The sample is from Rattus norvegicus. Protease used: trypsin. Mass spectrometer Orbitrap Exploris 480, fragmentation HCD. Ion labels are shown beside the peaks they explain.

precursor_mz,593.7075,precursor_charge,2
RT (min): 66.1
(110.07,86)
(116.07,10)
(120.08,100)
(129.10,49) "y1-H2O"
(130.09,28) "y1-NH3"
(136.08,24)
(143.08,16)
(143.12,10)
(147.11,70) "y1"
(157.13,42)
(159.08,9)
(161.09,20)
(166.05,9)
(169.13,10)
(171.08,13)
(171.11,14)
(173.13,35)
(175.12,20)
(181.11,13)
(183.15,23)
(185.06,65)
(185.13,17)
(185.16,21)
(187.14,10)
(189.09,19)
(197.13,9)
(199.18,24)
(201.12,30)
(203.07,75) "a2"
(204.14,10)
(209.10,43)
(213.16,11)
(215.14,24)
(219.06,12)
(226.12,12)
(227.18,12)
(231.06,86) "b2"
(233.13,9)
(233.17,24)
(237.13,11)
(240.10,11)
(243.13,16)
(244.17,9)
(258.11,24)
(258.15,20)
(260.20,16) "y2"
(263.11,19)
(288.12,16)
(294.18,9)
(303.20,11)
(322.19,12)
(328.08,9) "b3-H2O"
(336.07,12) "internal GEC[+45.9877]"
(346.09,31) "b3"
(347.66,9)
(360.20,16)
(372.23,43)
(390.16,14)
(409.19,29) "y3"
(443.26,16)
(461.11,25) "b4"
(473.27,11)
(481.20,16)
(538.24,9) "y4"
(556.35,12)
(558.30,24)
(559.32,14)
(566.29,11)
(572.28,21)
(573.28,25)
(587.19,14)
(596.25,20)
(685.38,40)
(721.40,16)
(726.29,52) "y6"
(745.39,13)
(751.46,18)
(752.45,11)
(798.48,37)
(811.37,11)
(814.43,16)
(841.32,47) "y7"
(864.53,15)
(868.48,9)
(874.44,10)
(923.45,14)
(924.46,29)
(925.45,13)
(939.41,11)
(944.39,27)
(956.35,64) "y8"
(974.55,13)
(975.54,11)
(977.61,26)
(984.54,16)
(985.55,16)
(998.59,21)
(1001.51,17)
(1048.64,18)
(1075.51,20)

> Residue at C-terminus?
Residue: lysine (K).

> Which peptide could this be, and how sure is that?
DDDDMGEC[+45.9877]LK
How sure: secure

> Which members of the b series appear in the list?
b2, b3 and b4.

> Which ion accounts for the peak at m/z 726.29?
m/z 726.29 is labelled y6, which refers to the last 6 residues (MGECLK), charge 1+.

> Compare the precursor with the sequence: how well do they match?
The calculated m/z comes out at 593.7067, for an error of +1.4 ppm.

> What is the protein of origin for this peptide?
Immunity-related GTPase family M protein (Irgm, Q6AYC2), residues 298 to 307.